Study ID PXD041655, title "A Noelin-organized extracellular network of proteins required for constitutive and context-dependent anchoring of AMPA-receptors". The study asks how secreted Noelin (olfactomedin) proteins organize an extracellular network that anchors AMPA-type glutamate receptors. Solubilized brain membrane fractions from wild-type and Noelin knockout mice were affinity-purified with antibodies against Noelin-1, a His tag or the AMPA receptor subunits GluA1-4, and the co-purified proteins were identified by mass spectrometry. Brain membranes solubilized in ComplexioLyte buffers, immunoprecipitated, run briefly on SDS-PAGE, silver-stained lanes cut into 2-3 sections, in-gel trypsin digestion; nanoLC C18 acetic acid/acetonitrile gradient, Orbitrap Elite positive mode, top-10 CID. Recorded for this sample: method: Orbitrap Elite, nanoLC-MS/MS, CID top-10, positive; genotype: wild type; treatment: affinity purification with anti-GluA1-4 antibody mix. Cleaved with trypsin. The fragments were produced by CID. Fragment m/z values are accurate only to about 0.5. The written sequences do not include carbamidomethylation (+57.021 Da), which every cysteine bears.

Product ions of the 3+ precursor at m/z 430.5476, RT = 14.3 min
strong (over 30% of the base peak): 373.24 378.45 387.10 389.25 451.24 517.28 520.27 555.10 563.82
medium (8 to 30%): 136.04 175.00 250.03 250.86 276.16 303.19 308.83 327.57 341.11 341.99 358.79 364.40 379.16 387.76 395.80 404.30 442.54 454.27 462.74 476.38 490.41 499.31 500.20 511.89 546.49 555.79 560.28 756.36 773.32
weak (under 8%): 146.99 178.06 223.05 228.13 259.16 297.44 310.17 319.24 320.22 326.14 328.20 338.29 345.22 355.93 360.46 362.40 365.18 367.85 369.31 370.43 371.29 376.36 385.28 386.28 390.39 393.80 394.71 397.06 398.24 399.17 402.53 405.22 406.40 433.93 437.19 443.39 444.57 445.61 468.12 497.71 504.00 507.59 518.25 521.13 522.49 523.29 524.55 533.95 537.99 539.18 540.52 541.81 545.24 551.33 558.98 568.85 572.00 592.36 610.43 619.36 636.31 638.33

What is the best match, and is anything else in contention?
{"YSDRNHQITR": "99%"}

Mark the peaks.
136.04 (imm. Y); 175.00 (y1); 276.16 (y2); 327.57 (y5^2); 387.10 (b6^2); 389.25 (y3); 390.39 (y3 iso1); 451.24 (b7^2); 462.74 (y7^2); 500.20 (y4-NH3); 517.28 (y4); 518.25 (y4 iso1); 520.27 (y8^2); 563.82 (y9^2); 773.32 (b6)

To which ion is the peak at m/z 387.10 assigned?
m/z 387.10 is due to b6^2, that is, the first 6 residues (YSDRNH), charge 2+.

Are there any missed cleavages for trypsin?
missed=1; after R4.

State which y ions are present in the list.
y1, y2, y3, y4, y5, y7, y8 and y9.